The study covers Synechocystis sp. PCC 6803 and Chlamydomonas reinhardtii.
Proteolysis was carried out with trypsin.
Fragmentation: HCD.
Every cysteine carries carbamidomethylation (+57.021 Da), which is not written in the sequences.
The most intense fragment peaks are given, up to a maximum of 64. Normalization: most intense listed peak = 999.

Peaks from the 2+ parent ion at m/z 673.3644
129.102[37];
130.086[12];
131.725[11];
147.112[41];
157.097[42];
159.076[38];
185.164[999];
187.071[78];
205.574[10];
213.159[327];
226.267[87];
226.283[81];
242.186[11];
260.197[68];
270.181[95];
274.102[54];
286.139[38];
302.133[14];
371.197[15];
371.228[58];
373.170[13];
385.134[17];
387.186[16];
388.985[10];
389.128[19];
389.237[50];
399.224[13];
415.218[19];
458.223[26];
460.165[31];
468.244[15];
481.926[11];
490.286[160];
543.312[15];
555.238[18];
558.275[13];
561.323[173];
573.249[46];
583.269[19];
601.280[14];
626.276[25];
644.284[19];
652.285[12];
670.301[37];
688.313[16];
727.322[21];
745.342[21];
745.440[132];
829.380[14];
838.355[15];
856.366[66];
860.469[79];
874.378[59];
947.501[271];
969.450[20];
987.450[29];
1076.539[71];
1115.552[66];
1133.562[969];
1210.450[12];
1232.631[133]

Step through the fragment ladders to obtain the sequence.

The precursor has m/z 673.3644 and charge 2+, which gives a neutral mass of 1344.714 Da.

The y series goes from the C-terminus, and its starting value is water plus a proton (19.018):
y1 147.112: +128.094 = K
y2 260.197: +113.085 = L/I
y3 389.237: +129.040 = E
y4 490.286: +101.049 = T
y5 561.323: +71.037 = A
y7 745.440: +184.117 = possibly A + L/I (order not shown)
y8 860.469: +115.029 = D
y9 947.501: +87.032 = S
y10 1076.539: +129.038 = E
y11 1133.562: +57.023 = G
y12 1232.631: +99.069 = V
MH+ minus the last y ion: 113.09 = L/I

We read the b series from the N-terminus, starting from a proton (1.007):
b2 213.159: +212.152 = possibly L/I + V (order not shown)
b3 270.181: +57.022 = G
b4 399.224: +129.043 = E
b6 601.280: +202.056 = possibly D + S (order not shown)

These singly charged ions give only part of the sequence: LVGESD{184.117}ATELK. L stands for leucine or isoleucine, which have the same mass.

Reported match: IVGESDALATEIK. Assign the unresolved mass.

184.117: AL, 184.121 by calculation
Whole peptide: calculated 1344.714 Da, measured 1344.714.

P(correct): 99%
What each peak is: y1-H2O = 129.102; y1-NH3 = 130.086; y1 = 147.112; internal VG = 157.097; internal GE-CO = 159.076; a2 = 185.164; internal GE = 187.071; b2 = 213.159; a3 = 242.186; y2 = 260.197; b3 = 270.181; internal GES = 274.102; internal VGE = 286.139; internal ATE = 302.133; y3-H2O = 371.228; internal VGES = 373.170; internal SDAL = 387.186; internal GESD = 389.128; y3 = 389.237; b4 = 399.224; internal LATE = 415.218; b5-H2O = 468.244; y4 = 490.286; y5-H2O = 543.312; y11-H2O²⁺ = 558.275; y5 = 561.323; b6-H2O = 583.269; b6 = 601.280; y7 = 745.440; y8 = 860.469; y9 = 947.501; y10 = 1076.539; y11-H2O = 1115.552; y11 = 1133.562; y12 = 1232.631